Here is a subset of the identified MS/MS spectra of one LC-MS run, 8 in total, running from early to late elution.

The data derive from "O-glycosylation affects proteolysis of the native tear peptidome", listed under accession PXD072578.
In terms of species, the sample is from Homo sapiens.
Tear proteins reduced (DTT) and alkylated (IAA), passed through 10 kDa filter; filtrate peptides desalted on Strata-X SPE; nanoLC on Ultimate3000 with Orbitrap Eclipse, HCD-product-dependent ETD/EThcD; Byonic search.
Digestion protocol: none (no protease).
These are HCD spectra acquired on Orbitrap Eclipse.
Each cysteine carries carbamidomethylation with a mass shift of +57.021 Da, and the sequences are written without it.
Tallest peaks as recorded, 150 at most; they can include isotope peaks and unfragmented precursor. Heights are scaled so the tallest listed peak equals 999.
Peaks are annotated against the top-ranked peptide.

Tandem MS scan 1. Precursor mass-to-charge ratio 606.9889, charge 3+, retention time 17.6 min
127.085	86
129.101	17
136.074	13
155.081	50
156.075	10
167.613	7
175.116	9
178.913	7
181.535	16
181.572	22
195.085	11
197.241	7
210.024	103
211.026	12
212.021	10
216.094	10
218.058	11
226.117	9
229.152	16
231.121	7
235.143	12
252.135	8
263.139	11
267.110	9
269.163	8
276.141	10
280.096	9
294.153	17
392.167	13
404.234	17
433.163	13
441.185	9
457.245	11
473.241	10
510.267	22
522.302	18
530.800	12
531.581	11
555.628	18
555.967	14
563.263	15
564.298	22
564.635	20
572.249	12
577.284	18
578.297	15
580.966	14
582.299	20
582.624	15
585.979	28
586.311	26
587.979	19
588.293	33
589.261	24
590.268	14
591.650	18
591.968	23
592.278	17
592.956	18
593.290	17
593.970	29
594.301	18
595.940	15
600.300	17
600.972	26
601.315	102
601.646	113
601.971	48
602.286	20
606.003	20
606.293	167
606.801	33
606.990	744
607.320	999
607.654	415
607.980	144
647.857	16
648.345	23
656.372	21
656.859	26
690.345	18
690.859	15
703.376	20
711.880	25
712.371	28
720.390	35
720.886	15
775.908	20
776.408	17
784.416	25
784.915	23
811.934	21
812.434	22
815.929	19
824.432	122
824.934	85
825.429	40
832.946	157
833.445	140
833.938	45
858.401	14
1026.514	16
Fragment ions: a2 = 127.085 | b2 = 155.081 | y2-H2O = 226.117 | b3 = 252.135 | y7^2 = 404.234 | y4 = 457.245 | y9-NH3^2 = 522.302 | y9^2 = 530.800 | p-NH3^3 = 601.315 | p-NH3^3 isotope = 601.646 | p^3 = 606.990 | p^3 isotope = 607.320 | p^3 2nd isotope = 607.654 | y12-NH3^2 = 647.857 | y12^2 = 656.372 | y13-NH3^2 = 711.880 | y13^2 = 720.390 | y13^2 isotope = 720.886 | y14-NH3^2 = 775.908 | y14-NH3^2 isotope = 776.408 | y14^2 = 784.416 | y14^2 isotope = 784.915 | y15-NH3^2 = 824.432 | y15-NH3^2 isotope = 824.934 | y15-NH3^2 2nd isotope = 825.429 | y15^2 = 832.946 | y15^2 isotope = 833.445
Best hit: GPPQQGGHPRPPRGRPQ 90%

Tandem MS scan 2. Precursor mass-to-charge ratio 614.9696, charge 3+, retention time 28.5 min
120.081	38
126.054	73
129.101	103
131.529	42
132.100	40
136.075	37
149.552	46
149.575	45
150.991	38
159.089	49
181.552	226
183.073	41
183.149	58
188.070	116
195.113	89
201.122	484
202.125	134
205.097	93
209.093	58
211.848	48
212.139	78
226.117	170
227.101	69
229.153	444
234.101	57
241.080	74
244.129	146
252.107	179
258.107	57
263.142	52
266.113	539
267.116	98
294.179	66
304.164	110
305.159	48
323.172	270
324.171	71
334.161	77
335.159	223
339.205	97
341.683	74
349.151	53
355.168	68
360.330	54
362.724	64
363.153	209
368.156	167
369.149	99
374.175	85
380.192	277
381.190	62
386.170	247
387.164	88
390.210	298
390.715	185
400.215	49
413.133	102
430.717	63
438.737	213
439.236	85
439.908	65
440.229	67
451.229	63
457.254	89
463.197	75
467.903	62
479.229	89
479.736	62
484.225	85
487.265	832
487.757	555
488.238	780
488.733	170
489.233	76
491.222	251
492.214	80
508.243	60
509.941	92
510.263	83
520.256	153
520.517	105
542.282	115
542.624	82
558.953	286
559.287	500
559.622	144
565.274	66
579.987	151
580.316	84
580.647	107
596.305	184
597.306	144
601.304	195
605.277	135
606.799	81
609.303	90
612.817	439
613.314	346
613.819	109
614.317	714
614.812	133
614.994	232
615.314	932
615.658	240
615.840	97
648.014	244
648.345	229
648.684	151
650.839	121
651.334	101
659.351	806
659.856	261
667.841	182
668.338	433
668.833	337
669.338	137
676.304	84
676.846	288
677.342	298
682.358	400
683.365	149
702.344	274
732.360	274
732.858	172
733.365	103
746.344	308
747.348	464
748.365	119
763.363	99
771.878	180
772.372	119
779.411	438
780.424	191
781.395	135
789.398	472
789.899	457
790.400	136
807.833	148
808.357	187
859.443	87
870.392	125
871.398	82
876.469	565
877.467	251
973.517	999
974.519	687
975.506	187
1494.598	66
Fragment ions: y2-H2O = 226.117 | y2-NH3 = 227.101 | y2 = 244.129 | int. GGH = 252.107 | b3 = 266.113 | b3 isotope = 267.116 | int. PPQ = 323.172 | y6^2 = 341.683 | int. GPPQ = 380.192 | y7^2 = 390.210 | y7^2 isotope = 390.715 | y8^2 = 438.737 | y8^2 isotope = 439.236 | y4-NH3 = 440.229 | int. PPQQ = 451.229 | y4 = 457.254 | b10^2 = 484.225 | y9^2 = 487.265 | b5 = 491.222 | y16^3 = 558.953 | y16^3 isotope = 559.287 | y16^3 2nd isotope = 559.622 | int. PPQQGG = 565.274 | int. PQQGGH = 605.277 | p-NH3^3 = 609.303 | y12^2 = 612.817 | y12^2 isotope = 613.314 | y12^2 2nd isotope = 613.819 | y13-NH3^2 = 668.338 | b7 = 676.304 | y13^2 = 676.846 | y13^2 isotope = 677.342 | y6 = 682.358 | y6 isotope = 683.365 | y14-NH3^2 = 732.360 | y14-NH3^2 isotope = 732.858 | y14-NH3^2 2nd isotope = 733.365 | y7 = 779.411 | y15^2 = 789.398 | y15^2 isotope = 789.899 | y15^2 2nd isotope = 790.400 | y8-NH3 = 859.443 | b9 = 870.392 | b9 isotope = 871.398 | y8 = 876.469 | y8 isotope = 877.467 | y9 = 973.517 | y9 isotope = 974.519
Best hit: (pyro)-QGPPQQGGHPPPPQGRPQ 99%

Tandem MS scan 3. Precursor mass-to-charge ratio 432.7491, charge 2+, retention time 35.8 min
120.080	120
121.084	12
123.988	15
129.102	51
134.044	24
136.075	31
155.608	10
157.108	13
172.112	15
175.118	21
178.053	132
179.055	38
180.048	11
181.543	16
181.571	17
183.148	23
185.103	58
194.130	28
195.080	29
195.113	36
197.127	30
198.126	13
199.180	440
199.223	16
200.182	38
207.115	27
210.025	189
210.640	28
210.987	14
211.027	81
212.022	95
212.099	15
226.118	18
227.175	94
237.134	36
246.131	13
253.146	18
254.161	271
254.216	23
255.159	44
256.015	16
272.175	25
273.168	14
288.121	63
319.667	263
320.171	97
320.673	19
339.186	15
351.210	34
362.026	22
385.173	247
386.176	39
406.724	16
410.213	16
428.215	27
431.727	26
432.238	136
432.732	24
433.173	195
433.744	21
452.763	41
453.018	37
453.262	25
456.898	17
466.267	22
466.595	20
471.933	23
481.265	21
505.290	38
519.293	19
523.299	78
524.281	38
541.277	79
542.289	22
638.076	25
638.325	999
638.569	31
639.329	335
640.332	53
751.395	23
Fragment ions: y1 = 134.044 | int. PP = 195.113 | a2 = 199.180 | a2 isotope = 200.182 | b2 = 227.175 | int. PR = 254.161 | y3 = 288.121 | y6^2 = 319.667 | y6^2 isotope = 320.171 | y6^2 2nd isotope = 320.673 | y4 = 385.173 | y4 isotope = 386.176 | int. PRPPG = 505.290 | y5 = 541.277 | y6 = 638.325 | y6 isotope = 639.329 | y6 2nd isotope = 640.332 | y7 = 751.395
Best hit: LLPRPPGD 99%

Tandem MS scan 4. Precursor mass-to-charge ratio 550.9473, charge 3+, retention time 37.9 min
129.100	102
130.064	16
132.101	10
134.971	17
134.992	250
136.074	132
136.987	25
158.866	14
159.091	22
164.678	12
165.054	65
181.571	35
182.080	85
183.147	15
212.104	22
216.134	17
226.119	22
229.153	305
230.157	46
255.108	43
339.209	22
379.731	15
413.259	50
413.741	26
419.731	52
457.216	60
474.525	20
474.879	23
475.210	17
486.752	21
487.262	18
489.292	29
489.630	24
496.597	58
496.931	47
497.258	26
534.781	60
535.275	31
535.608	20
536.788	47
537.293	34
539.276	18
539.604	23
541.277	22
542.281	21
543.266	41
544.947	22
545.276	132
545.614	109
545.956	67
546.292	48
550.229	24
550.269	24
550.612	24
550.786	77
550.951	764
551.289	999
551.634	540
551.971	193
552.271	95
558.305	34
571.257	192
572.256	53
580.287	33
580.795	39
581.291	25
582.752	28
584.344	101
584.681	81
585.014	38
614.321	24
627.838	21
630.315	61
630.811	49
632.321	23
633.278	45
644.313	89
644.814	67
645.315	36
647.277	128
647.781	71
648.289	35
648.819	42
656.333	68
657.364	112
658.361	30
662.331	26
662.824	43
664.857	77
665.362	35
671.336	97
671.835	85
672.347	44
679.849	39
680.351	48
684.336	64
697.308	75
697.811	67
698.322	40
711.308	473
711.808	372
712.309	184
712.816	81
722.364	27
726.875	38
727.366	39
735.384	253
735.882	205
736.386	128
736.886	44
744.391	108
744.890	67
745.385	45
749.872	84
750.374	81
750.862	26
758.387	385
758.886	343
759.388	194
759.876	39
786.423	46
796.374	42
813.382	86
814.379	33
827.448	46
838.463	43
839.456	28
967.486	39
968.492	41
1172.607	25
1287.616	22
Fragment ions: Imm-Y = 136.074 | Imm-W = 159.091 | y1 = 182.080 | y6^2 = 419.731 | b4 = 457.216 | b9^2 = 534.781 | a5 = 543.266 | p-H2O^3 = 544.947 | p-NH3^3 = 545.276 | p-NH3^3 isotope = 545.614 | p^3 = 550.951 | p^3 isotope = 551.289 | b5 = 571.257 | b5 isotope = 572.256 | y10^2 = 662.331 | b11-NH3^2 = 662.824 | b11^2 = 671.336 | b11^2 isotope = 671.835 | b6 = 684.336 | y5-NH3 = 722.364 | b12-NH3^2 = 726.875 | b12^2 = 735.384 | b12^2 isotope = 735.882 | b12^2 2nd isotope = 736.386 | b12^2 3rd isotope = 736.886 | b7-NH3 = 796.374 | b7 = 813.382 | b7 isotope = 814.379 | y6 = 838.463 | y7 = 967.486 | y7 isotope = 968.492
Best hit: RNGENLEVRWSKY 99%

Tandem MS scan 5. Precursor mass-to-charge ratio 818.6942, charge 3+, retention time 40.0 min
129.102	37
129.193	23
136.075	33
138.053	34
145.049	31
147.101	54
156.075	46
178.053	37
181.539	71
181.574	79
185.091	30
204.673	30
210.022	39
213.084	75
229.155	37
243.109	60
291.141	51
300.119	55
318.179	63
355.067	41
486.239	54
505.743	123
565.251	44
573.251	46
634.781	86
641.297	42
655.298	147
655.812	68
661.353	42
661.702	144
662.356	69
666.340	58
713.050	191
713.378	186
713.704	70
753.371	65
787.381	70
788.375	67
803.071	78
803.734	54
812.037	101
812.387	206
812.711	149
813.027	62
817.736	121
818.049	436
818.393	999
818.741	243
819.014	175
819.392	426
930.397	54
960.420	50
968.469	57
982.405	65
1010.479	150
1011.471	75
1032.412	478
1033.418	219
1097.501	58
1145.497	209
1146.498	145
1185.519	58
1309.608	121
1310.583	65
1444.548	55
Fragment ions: y1 = 156.075 | y2 = 243.109 | int. PDS = 300.119 | b4 = 486.239 | y10^2 = 505.743 | b10^2 = 573.251 | y13^2 = 655.298 | p-NH3^3 = 813.027 | y10 = 1010.479 | b9 = 1032.412 | b9 isotope = 1033.418 | y11 = 1097.501 | b10 = 1145.497 | b10 isotope = 1146.498 | y13 = 1309.608
Best hit: SNQRPCSSDIPDSPCSGGPIVSH 90%

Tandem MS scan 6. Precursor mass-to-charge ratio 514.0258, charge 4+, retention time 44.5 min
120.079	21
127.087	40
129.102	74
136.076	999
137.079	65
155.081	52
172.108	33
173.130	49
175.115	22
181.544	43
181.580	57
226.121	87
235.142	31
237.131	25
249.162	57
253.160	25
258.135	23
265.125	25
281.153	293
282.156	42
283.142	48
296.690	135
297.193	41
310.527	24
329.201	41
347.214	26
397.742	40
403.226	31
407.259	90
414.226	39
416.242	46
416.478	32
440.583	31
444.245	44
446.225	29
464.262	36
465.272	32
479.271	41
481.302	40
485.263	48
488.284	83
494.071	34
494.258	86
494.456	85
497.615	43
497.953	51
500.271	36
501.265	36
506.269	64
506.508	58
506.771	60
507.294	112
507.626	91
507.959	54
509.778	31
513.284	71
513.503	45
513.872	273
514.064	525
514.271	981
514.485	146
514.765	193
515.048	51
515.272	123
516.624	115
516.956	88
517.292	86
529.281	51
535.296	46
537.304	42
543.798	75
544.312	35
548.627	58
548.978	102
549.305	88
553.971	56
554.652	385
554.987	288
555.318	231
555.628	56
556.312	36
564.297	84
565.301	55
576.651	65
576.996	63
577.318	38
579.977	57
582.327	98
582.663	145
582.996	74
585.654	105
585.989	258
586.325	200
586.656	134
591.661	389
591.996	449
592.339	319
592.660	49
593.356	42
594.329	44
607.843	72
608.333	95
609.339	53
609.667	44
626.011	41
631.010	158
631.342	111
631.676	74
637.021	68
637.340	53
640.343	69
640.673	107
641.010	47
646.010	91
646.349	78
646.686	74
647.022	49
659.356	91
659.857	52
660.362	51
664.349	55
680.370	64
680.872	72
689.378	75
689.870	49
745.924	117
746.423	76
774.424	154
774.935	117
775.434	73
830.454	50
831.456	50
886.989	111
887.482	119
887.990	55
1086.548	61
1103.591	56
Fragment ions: b2-NH3^2 = 127.087 | Imm-Y = 136.076 | Imm-Y isotope = 137.079 | y2 = 281.153 | y2 isotope = 282.156 | int. GPQ = 283.142 | b5^2 = 296.690 | b5^2 isotope = 297.193 | b6^2 = 347.214 | b7^2 = 397.742 | b3 = 407.259 | b8^2 = 479.271 | b12^3 = 497.615 | b12^3 isotope = 497.953 | y4 = 506.269 | p-NH3^4 = 509.778 | b13^3 = 516.624 | b13^3 isotope = 516.956 | b13^3 2nd isotope = 517.292 | b9^2 = 543.798 | b14^3 = 548.978 | b15^3 = 591.661 | b15^3 isotope = 591.996 | b10^2 = 607.843 | b16^3 = 646.010 | b16^3 isotope = 646.349 | b16^3 2nd isotope = 646.686 | b16^3 3rd isotope = 647.022 | y6-NH3 = 659.356 | y6-NH3 isotope = 660.362 | b11-H2O^2 = 680.370 | b11-NH3^2 = 680.872 | b11^2 = 689.378 | b12^2 = 745.924 | b12^2 isotope = 746.423 | b13^2 = 774.424 | b15^2 = 886.989
Best hit: RLHGKTTYEKYLGPQYV 99%

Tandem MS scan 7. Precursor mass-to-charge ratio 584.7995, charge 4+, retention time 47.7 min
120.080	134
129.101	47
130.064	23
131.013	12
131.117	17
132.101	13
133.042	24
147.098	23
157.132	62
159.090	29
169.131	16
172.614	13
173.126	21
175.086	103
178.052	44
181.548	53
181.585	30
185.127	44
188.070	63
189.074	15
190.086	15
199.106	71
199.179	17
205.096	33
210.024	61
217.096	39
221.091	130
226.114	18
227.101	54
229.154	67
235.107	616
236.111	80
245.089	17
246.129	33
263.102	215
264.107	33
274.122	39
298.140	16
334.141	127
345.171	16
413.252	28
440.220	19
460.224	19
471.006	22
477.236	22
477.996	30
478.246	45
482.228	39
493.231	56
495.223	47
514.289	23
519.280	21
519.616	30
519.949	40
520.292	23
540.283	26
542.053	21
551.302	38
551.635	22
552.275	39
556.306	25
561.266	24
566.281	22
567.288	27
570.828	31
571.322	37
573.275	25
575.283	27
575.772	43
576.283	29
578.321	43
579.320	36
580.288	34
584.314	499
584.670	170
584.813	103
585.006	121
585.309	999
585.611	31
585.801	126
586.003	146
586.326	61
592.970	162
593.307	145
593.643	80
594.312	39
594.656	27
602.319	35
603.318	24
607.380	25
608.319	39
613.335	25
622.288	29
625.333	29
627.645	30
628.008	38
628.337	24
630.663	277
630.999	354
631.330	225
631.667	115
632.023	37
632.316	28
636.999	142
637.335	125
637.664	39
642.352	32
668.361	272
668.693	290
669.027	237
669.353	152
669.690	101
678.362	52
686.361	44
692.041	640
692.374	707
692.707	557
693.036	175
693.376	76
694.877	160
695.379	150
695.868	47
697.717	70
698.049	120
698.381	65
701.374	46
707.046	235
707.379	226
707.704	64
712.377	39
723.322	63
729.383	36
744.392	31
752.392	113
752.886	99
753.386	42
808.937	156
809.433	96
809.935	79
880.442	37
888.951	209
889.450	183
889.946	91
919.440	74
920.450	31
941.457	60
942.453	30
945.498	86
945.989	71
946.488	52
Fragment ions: Imm-F = 120.080 | a2 = 235.107 | a2 isotope = 236.111 | b2-H2O = 245.089 | int. LC-CO = 246.129 | b2 = 263.102 | b2 isotope = 264.107 | int. LC = 274.122 | b3 = 334.141 | y8^2 = 460.224 | y4 = 493.231 | y18^4 = 519.280 | b10^2 = 567.288 | y15^3 = 592.970 | y15^3 isotope = 593.307 | y15^3 2nd isotope = 593.643 | y10^2 = 602.319 | y16^3 = 630.663 | y16^3 isotope = 630.999 | y16^3 2nd isotope = 631.330 | y16^3 3rd isotope = 631.667 | y17^3 = 668.361 | y17^3 isotope = 668.693 | y17^3 2nd isotope = 669.027 | y12-NH3^2 = 686.361 | y18^3 = 692.041 | y18^3 isotope = 692.374 | y18^3 2nd isotope = 692.707 | y18^3 3rd isotope = 693.036 | y12^2 = 694.877 | y12^2 isotope = 695.379 | y6 = 723.322 | y13^2 = 752.392 | y14^2 = 808.937 | y14^2 isotope = 809.433 | y14^2 2nd isotope = 809.935 | y15-NH3^2 = 880.442 | y15^2 = 888.951 | y15^2 isotope = 889.450 | y15^2 2nd isotope = 889.946 | y8 = 919.440 | y8 isotope = 920.450 | y16^2 = 945.498
Best hit: DFALLCLDGKRKPVTEARSC 99%

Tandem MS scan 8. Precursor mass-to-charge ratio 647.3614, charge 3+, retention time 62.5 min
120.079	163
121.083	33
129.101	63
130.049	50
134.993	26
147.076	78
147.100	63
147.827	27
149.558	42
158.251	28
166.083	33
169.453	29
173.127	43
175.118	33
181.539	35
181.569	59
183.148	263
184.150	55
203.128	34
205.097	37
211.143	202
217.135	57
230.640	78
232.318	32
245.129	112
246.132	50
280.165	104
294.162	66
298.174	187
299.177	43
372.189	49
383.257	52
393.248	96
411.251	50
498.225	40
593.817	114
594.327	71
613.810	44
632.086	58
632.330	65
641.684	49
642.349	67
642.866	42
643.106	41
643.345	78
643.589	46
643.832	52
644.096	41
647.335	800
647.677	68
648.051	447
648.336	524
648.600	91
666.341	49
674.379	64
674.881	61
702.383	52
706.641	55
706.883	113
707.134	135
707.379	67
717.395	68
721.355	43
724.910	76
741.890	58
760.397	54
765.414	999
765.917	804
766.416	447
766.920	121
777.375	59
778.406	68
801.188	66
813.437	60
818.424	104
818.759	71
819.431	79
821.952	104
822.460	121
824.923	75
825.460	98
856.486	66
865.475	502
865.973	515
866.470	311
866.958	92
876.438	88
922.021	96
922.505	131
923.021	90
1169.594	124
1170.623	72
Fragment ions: Imm-F = 120.079 | Imm-F isotope = 121.083 | y1 = 175.118 | a2 = 183.148 | a2 isotope = 184.150 | b2 = 211.143 | y2-NH3 = 245.129 | b3-H2O = 280.165 | b3 = 298.174 | b3 isotope = 299.177 | b4-H2O = 393.248 | b4 = 411.251 | y11^2 = 593.817 | p-NH3^3 = 641.684 | y12^2 = 643.345 | y14^2 = 765.414 | y14^2 isotope = 765.917 | y14^2 2nd isotope = 766.416 | y14^2 3rd isotope = 766.920 | y7 = 777.375 | y15-NH3^2 = 813.437 | y15^2 = 821.952 | y15^2 isotope = 822.460 | y16^2 = 865.475 | y16^2 isotope = 865.973 | y16^2 2nd isotope = 866.470 | y8 = 876.438 | y17^2 = 922.021 | y11-NH3 = 1169.594
Best hit: PLSLPFVPGRVPPSSFSR 90%